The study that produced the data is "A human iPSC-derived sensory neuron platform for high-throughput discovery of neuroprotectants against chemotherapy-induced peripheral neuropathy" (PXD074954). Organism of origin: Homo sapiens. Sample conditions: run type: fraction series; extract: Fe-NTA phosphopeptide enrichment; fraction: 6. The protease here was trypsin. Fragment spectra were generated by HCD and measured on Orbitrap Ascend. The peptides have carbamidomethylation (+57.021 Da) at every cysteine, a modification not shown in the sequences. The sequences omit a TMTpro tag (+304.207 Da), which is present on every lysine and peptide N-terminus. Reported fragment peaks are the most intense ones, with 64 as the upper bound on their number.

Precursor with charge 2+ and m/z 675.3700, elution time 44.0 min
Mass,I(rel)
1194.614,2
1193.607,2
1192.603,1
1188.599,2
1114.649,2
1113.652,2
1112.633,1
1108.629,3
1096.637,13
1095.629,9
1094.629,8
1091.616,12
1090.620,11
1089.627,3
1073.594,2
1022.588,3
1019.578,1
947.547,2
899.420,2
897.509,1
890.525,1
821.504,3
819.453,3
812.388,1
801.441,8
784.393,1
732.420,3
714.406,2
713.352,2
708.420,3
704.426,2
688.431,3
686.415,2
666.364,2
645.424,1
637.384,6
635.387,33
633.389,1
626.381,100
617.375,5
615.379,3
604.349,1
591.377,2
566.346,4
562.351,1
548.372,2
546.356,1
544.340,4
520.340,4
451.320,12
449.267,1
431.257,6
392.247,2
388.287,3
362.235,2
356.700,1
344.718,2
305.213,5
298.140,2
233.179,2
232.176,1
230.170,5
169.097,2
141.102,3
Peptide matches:
* GS[Phospho]LAADK | 99%
Mods: phosphorylation on S2
Precursor error: +0.4 ppm
Intensity explained: 49%
Cleavages seen: 6 of 6
Measured neutral mass: 1348.725 Da
Assignments:
- tag ion, 305.213
- b1, 362.235
- b2-H3PO4, 431.257
- y1, 451.320
- b3-H3PO4, 544.340
- y2, 566.346
- b4-H3PO4, 615.379
- parent-H3PO4^2, 626.381
- y3, 637.384
- parent-H2O^2, 666.364
- b5-H3PO4, 686.415
- y4, 708.420
- b4, 713.352
- b5, 784.393
- b6-H3PO4, 801.441
- y5, 821.504
- y6-H3PO4, 890.525
- b6, 899.420